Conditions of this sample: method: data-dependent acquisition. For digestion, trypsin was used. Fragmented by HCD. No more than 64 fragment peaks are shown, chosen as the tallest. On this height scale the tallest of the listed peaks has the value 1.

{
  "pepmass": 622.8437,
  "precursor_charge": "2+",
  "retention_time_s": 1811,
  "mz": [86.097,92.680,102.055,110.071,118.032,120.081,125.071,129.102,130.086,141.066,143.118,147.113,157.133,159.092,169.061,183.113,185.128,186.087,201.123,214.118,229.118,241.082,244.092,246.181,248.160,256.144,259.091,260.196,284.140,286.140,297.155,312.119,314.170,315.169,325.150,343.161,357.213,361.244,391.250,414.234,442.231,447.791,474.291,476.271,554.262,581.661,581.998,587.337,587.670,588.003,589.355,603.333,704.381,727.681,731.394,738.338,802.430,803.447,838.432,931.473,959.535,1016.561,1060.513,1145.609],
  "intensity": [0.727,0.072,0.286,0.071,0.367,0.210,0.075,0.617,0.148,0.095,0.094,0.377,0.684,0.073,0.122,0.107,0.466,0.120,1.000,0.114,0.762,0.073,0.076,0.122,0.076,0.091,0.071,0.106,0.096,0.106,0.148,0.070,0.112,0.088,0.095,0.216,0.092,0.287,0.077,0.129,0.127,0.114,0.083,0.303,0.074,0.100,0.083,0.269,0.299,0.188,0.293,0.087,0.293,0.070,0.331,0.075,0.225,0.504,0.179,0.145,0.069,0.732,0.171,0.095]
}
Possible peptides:
#1 VEGGVVDLN[+0.9840]TLK 99%
Mods: deamidation on N9
Monoisotopic mass: 1243.6660 Da
Bonds covered: 11 of 11
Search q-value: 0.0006
Annotated peaks:
86.097 → L/I immonium
102.055 → E immonium
129.102 → y1-H2O+
130.086 → y1-NH3+
147.113 → y1+
201.123 → a2+
214.118 → internal-GGV
229.118 → b2+
244.092 → internal-EGG
260.196 → y2+
286.140 → b3+
314.170 → internal-VVD
315.169 → a4+
325.150 → b4-H2O+
343.161 → b4+
361.244 → y3+
414.234 → a5+
442.231 → b5+
476.271 → y4+
589.355 → y5+
704.381 → y6+
803.447 → y7+
959.535 → y9+
1016.561 → y10+
1145.609 → y11+